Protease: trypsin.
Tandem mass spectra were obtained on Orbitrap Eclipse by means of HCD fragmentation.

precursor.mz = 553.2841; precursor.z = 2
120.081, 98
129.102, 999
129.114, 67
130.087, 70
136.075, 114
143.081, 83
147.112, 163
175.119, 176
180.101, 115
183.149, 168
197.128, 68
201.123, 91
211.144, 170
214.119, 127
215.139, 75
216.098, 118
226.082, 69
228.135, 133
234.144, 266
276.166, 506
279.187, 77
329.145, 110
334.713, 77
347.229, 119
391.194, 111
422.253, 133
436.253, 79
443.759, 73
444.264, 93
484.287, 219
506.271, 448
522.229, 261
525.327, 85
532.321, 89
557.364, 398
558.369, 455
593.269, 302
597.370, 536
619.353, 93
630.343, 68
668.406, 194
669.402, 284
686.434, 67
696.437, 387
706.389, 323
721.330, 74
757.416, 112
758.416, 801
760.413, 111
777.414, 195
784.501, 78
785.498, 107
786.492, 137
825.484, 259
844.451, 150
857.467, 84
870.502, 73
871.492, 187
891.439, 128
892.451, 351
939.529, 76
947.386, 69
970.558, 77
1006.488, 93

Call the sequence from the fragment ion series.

The neutral mass of the precursor (m/z 553.2841, 2+) is 1104.554 Da.

y series (read from the C-terminus; start 19.018, water plus a proton):
y1 175.119: +156.101 = R
y 506.271: +331.152 = an open gap
y 619.353: +113.082 = L/I
y 706.389: +87.036 = S
y 777.414: +71.025 = A
y 892.451: +115.037 = D
y 1006.488: +114.037 = N
Going from the last y ion to the whole peptide (MH+): 99.07 = V

b-ion ladder, read starting at the N-terminus, from a single proton (1.007):
b2 214.119: +213.112 = a mass that would fit G + R, or N + V
b3 329.145: +115.026 = D

Combined: VNDASL[331.152]R. These steps give only the mass of each gap. L stands for leucine or isoleucine, which have the same mass.

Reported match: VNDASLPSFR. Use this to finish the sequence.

PSF weighs 331.153, for the gap of 331.152.
Calculated mass 1104.556 Da; observed 1104.554 Da.

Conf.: high
Fragment annotation:
Imm-F 120.081
Imm-R 129.114
y1 175.119
b2 214.119
b3 329.145
y4 506.271
y5 619.353
y6 706.389
y7 777.414
y8 892.451
y9 1006.488
Likely interfering peptide: IRVDIVENQAMDTR (3+), giving y2 276.166, y3 391.194, b4 484.287, y4 522.229, y5 593.269, b5 597.370, b6 696.437, y6 721.330, b7 825.484, b8 939.529